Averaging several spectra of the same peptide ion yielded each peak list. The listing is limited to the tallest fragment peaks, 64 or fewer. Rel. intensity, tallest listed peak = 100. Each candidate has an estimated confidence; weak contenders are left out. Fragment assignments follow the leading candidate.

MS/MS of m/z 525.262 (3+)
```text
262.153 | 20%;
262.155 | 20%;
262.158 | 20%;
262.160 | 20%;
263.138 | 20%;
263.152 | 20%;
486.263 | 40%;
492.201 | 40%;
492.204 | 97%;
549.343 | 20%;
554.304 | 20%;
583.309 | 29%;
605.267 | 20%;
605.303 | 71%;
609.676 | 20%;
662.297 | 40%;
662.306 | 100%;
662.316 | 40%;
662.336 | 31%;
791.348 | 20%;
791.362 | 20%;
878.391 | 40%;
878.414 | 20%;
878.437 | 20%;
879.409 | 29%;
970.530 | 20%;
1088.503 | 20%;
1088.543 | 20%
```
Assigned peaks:
m/z 262.153: y(2)
m/z 486.263: b(5)
m/z 492.204: y(4)
m/z 583.309: b(6)
m/z 605.303: y(5)
m/z 662.306: y(6)
m/z 791.348: y(7)
m/z 878.391: y(8)
m/z 879.409: y(8) M+1
m/z 1088.503: y(10)
Peptide call: VTDGLPLSEGLDDSR
How sure: near certain
Elemental formula: C65H108N18O27; Backbone bonds with an ion: 8 of 14; Order not fixed by the main ion series: V1-L5, S14-R15

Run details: Derived from Zea mays. Peptides were fragmented with CID.